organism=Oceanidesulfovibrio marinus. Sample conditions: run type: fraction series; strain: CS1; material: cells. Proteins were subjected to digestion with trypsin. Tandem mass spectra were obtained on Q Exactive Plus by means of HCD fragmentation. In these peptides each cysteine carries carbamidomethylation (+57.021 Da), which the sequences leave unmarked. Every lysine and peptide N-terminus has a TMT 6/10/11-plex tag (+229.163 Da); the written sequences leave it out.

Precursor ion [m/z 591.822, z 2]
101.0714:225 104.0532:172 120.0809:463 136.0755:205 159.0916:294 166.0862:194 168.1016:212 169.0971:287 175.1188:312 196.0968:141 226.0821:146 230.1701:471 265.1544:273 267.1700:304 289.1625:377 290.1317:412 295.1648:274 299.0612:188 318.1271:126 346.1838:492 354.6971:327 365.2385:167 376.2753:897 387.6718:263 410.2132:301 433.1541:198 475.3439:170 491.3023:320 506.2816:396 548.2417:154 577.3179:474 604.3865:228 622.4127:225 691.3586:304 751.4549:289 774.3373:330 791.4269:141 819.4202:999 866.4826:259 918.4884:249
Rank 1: EFANQVVF, 0.99
PTMs: only the fixed ones
Theoretical neutral mass: 1181.6284 Da
Matched intensity: 34%
Source protein: Large ribosomal subunit protein uL23 (rplW, A0A6P1ZCS1)
Residues: 21-28
Specificity: one end was not made by the enzyme
Order not shown by the fragments: E1-F2
What each peak is: b(5) at 819.4202, b(3) at 577.3179, whole tag at 230.1701, immonium F at 120.0809, b(2) at 506.2816, b(4) at 691.3586, y(2) at 265.1544, b(6) at 918.4884, immonium Q at 101.0714, y(1) at 166.0862, a(5) at 791.4269